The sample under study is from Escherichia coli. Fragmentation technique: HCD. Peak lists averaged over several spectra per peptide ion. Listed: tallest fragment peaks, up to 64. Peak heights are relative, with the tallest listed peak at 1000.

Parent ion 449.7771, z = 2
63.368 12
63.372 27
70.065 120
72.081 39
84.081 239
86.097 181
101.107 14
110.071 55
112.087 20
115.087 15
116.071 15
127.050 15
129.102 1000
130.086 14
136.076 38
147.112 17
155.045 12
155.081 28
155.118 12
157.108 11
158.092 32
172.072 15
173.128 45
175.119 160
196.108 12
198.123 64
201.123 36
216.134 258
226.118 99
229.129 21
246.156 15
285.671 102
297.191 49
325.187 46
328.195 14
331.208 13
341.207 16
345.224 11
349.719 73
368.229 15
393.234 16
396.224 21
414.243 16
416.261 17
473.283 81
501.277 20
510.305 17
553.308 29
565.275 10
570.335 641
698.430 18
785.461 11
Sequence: LSKPGAVAR
Estimated probability: 99%
Intensity explained: 64%
Bonds covered: 8 of 8
Protein: Dihydroneopterin aldolase (folB, P0AC16)
Protein positions: 96-104
Protein's organism: Escherichia coli
Peak identities:
- y6, 570.335
- int(SK), 216.134
- immonium K-NH3, 84.081
- immonium L/I, 86.097
- y1, 175.119
- immonium P, 70.065
- y6 2+, 285.671
- int(PGA), 226.118
- y5, 473.283
- y7 2+, 349.719
- int(SK-H2O), 198.123
- int(PGAV), 325.187
- a2, 173.128
- immonium V, 72.081
- b2, 201.123
- y1-NH3, 158.092
- y6-NH3, 553.308
- int(PG), 155.081
- y2-NH3, 229.129
- int(PGAVA), 396.224
- immonium R-NH3, 112.087
- y7, 698.430
- y4, 416.261
- y7-NH3 2+, 341.207
- y8 2+, 393.234
- y2, 246.156
- immonium K, 101.107
- y3-NH3, 328.195
- y8, 785.461
- y3, 345.224
- y1-H2O, 157.108